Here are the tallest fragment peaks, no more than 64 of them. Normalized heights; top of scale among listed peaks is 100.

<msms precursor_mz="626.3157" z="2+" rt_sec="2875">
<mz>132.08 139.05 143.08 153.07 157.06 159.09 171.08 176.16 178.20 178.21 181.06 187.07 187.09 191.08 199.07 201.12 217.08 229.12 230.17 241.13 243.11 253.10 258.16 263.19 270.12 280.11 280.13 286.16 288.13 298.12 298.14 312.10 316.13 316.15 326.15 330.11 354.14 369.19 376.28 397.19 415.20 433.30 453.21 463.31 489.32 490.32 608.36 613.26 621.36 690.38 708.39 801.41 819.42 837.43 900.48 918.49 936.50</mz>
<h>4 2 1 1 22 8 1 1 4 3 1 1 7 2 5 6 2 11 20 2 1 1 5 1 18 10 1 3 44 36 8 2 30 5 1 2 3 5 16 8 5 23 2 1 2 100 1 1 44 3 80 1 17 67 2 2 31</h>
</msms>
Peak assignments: 159.09 = imm(W), 199.07 = int ES-H2O, 201.12 = int VE-CO, 217.08 = int ES, 229.12 = int VE, 230.17 = intact tag, 258.16 = int WV-CO, 286.16 = int WV, 288.13 = a2, 298.12 = b2-H2O, 298.14 = int VES-H2O, 316.13 = b2, 316.15 = int VES, 376.28 = y1, 397.19 = b3-H2O, 415.20 = b3, 433.30 = y2, 490.32 = y3, 613.26 = b5-H2O, 621.36 = y4, 690.38 = y5-H2O, 708.39 = y5, 819.42 = y6-H2O, 837.43 = y6, 918.49 = y7-H2O, 936.50 = y7
Proposed peptide: EWVESMGGK[TMT6plex]
Probability: 99%
Runners-up: none
PTMs: a TMT 6/10/11-plex tag on K9 | Formula: C52[13C]4H87N12[15N]O17S | Error: +0.0 ppm | Backbone bonds with an ion: 7 of 8 | From protein: Hsc70-interacting protein (St13, Q99L47) | Organism: Mus musculus | Precursor neutral mass: 1250.617 Da | Order not shown by the fragments: E1-W2

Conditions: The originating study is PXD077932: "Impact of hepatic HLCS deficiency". The specimen is from Mus musculus. Experimental condition: run type: fraction series; material: liver; genotype: Hlcs floxed; time: 24 h fasted; tmt mix: eGFP-injected control and iCre-injected Hlcs liver knockout; fraction: 23. Digest: trypsin. The spectra come from Orbitrap Fusion Lumos, and fragmentation was by HCD.